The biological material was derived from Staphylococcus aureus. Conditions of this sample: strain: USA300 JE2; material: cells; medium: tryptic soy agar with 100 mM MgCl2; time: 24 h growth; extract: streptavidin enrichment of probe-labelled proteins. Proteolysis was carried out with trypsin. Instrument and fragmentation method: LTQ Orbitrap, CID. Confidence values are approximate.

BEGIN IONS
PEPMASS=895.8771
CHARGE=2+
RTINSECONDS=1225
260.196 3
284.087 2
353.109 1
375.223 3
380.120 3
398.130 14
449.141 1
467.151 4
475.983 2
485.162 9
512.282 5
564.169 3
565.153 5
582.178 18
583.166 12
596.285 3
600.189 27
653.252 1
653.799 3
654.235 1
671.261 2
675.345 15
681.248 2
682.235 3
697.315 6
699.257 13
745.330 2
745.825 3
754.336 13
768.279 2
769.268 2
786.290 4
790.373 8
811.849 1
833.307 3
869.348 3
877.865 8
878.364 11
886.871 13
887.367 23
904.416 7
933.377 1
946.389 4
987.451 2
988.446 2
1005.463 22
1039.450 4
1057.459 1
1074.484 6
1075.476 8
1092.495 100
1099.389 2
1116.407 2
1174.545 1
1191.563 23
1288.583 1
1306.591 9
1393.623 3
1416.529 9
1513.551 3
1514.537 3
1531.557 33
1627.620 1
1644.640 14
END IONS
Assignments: 260.196 y2 +IK; 375.223 y3 +D; 512.282 y4 +H; 675.345 y5 +Y; 790.373 y6 +D; 904.416 y7 +N; 1005.463 y8 +T; 1092.495 y9 +S; 1191.563 y10 +V; 596.285 y10 2+; 1306.591 y11 +D; 653.799 y11 2+; 1393.623 y12 +S; 697.315 y12 2+; 754.336 y13 2+ +N; 811.849 y14 2+ +D; 284.087 b3 +AN[Ammonia-loss]D; 398.130 b4 +N; 485.162 b5 +S; 600.189 b6 +D; 699.257 b7 +V; 786.290 b8 +S; 1116.407 b11 +TND; 1416.529 b13 +YH; 1531.557 b14 +D; 1644.640 b15 +I; 987.451 y8-H2O; 1074.484 y9-H2O; 1075.476 y9-NH3; 1174.545 y10-NH3; 1288.583 y11-H2O; 745.330 y13-H2O 2+; 745.825 y13-NH3 2+; 380.120 b4-H2O; 467.151 b5-H2O; 582.178 b6-H2O; 583.166 b6-NH3; 681.248 b7-H2O; 682.235 b7-NH3; 768.279 b8-H2O; 769.268 b8-NH3; 1099.389 b11-NH3; 1513.551 b14-H2O; 1514.537 b14-NH3; 1627.620 b15-NH3; 671.261 a7; 886.871 prec-H2O 2+; 887.367 prec-NH3 2+
Shortlist: {"AN[Ammonia-loss]DNSDVSTNDYHDIK": 0.70}
Precursor neutral mass: 1789.740 Da